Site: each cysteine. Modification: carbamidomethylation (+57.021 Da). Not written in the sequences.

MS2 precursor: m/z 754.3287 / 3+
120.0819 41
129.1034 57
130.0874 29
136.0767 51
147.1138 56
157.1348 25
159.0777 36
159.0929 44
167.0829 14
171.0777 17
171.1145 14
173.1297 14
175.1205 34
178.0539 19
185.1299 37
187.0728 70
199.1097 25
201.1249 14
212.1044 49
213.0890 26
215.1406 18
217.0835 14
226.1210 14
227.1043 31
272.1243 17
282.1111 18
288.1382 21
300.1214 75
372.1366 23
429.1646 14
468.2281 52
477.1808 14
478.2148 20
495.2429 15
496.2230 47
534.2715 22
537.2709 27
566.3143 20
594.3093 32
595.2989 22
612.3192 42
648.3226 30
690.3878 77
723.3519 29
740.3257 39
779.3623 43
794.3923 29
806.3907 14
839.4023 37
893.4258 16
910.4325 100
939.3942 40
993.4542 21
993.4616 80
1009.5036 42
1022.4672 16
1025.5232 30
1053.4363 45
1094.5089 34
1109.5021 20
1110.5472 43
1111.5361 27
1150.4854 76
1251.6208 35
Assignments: y1 +K = 147.1138, y4 +CQV = 534.2715, y5 +N = 648.3226, y6 +M = 779.3623, y7 +C = 939.3942, y8 +N = 1053.4363, y9 +P = 1150.4854, b2 +QP = 226.1210, b5 +TWV = 612.3192, y1-18 = 129.1034, y1-17 = 130.0874, b4-18 = 495.2429, b4-17 = 496.2230, b5-18 = 594.3093, b5-17 = 595.2989, b7-18 = 806.3907, b8-18 = 893.4258, b9-18 = 1022.4672, int PDS-18 = 282.1111, int PDS = 300.1214, int PNC = 372.1366, int PDSE = 429.1646, immonium W = 159.0929
Likeliest peptide: QPTWVPDSEAPNCMNCQVK (99%)
Modifications: only the fixed ones | Monoisotopic mass: 2259.9711 Da | Precursor error: -3.0 ppm | Share of listed intensity explained: 37% | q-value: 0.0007 | Neutral mass: 2259.964 Da

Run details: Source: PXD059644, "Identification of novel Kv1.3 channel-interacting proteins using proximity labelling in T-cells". Sample: Homo sapiens. The digestion used trypsin. MS instrument: Q Exactive. These are deconvoluted peaks, so an ion of higher charge, the precursor included, can appear at its 1+ m/z.